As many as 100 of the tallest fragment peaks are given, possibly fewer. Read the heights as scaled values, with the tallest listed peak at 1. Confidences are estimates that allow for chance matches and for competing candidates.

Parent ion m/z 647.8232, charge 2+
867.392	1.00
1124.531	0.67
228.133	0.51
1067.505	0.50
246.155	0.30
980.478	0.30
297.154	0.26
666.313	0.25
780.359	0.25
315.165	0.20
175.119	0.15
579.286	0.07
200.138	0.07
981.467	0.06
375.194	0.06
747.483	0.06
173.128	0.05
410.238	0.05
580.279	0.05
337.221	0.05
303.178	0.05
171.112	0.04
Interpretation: (+57.02)-IGSNSIYEGAAR 0.80
Observed mass: 1293.632 Da
Annotated peaks:
175.119  y_1
246.155  y_2
666.313  y_6
980.478  y_9
1067.505  y_10
1124.531  y_11
171.112  b_1
228.133  b_2
315.165  b_3
297.154  b_3-H2O
200.138  a_2

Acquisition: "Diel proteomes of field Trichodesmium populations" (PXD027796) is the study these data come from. Sample conditions: organism: Trichodesmium; material: colonies of mixed morphology; setting: open ocean surface, subtropical Atlantic; extract: SDS protein extract, tryptic digest. Digestion was done with trypsin. These spectra were measured on Q Exactive HF.